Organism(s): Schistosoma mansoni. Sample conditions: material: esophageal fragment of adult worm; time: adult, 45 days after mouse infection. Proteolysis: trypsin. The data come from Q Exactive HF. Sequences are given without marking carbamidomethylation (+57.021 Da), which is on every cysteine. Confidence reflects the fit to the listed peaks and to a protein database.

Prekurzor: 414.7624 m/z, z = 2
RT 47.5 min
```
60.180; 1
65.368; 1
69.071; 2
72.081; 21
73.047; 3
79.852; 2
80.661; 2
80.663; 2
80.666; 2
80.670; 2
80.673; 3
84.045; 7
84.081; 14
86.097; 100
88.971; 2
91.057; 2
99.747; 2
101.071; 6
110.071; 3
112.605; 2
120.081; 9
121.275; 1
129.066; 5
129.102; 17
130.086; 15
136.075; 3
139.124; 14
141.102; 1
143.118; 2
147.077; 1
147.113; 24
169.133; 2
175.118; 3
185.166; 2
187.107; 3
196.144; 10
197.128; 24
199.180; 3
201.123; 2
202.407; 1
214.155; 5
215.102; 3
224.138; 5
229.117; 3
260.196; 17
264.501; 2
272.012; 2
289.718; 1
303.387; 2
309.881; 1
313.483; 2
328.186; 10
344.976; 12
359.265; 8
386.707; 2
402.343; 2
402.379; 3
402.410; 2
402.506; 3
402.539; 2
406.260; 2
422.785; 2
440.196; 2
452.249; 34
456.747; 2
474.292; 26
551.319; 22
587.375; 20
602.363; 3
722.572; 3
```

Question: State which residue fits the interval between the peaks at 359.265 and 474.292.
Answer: Difference 115.027, in line with aspartate (D) (residue mass 115.027).

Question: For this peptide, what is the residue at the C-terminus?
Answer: Lysine, symbol K.

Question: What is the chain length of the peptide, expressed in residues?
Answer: 7 amino acid residues.

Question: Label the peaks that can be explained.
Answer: 86.097 Imm-L/I | 452.249 b_4-H2O | 474.292 y_4 | 147.113 y_1 | 551.319 b_5-H2O | 72.081 Imm-V | 587.375 y_5 | 260.196 y_2 | 129.102 y_1-H2O | 130.086 y_1-NH3 | 84.081 Imm-K-NH3 | 328.186 IDV internal | 359.265 y_3 | 84.045 Imm-Q-NH3 | 101.071 a_1 | 214.155 a_2 | 224.138 b_2-H2O | 229.117 ID internal | 187.107 DV-CO internal | 215.102 DV internal | 201.123 ID-CO internal

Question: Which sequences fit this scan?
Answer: QIIDVLK
Probability: 0.99
Other possibilities: none found

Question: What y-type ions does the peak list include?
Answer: y1, y2, y3, y4 and y5.

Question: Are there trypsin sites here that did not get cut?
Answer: No.

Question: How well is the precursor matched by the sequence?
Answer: We calculate m/z 414.7631, so the error is -1.7 ppm.